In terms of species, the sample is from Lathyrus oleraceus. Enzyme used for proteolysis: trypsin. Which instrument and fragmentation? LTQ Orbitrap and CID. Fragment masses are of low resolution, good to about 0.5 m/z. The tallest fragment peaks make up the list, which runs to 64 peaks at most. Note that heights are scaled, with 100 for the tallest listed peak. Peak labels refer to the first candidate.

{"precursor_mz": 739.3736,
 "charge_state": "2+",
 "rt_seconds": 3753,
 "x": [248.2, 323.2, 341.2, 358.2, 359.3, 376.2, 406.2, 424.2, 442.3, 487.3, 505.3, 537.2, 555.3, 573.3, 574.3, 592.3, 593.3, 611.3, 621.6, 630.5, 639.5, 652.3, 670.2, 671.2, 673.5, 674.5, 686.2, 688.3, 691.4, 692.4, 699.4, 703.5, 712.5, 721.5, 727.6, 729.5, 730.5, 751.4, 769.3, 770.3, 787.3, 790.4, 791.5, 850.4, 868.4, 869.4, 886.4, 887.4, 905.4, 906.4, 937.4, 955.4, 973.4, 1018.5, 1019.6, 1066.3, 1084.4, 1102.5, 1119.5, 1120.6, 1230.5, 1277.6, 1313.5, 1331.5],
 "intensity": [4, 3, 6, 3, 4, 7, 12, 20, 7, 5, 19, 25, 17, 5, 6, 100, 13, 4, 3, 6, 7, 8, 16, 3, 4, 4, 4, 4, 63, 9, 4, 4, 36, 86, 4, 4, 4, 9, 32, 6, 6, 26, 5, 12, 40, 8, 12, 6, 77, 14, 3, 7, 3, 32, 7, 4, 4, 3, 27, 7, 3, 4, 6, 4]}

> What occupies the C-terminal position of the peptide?
Lysine, written K.

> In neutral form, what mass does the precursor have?
Mass (neutral) 1476.733 Da, computed as (m/z − 1.00728) × 2.

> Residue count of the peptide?
It contains 14 residues.

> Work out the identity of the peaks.
y2 (248.2) | y3 (376.2) | y4 (505.3) | y5 (592.3) | y6 (691.4) | y7 (790.4) | y8 (905.4) | y9 (1018.5) | y10 (1119.5) | y12 (1277.6) | y12²⁺ (639.5) | b6 (573.3) | b7 (688.3) | b8 (787.3) | b9 (886.4) | b10 (973.4) | b11 (1102.5) | b12 (1230.5) | y3-H2O (358.2) | y4-H2O (487.3) | y5-H2O (574.3) | b4-H2O (341.2) | b5-H2O (442.3) | b6-H2O (555.3) | b7-H2O (670.2) | b8-H2O (769.3) | b9-H2O (868.4) | b10-H2O (955.4) | b11-H2O (1084.4) | parent-H2O²⁺ (730.5) | y5 M+1 (593.3) | b7-H2O M+1 (671.2) | y6 M+1 (692.4) | b8-H2O M+1 (770.3) | y7 M+1 (791.5) | b9-H2O M+1 (869.4) | y8 M+1 (906.4) | y9 M+1 (1019.6) | y10 M+1 (1120.6)

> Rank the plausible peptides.
EAGTTLDVVSEQTK [99%]

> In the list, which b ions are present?
b6, b7, b8, b9, b10, b11 and b12.

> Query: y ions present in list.
y2, y3, y4, y5, y6, y7, y8, y9, y10 and y12.

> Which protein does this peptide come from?
Triose-phosphate isomerase (KIW84_033043, A0A9D4XZL2, Pisum sativum), residues 136 to 149; number of other genes with the same peptide: 1.

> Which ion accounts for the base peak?
The peak at m/z 592.3 is y5: the last 5 residues (SEQTK), charge 1+.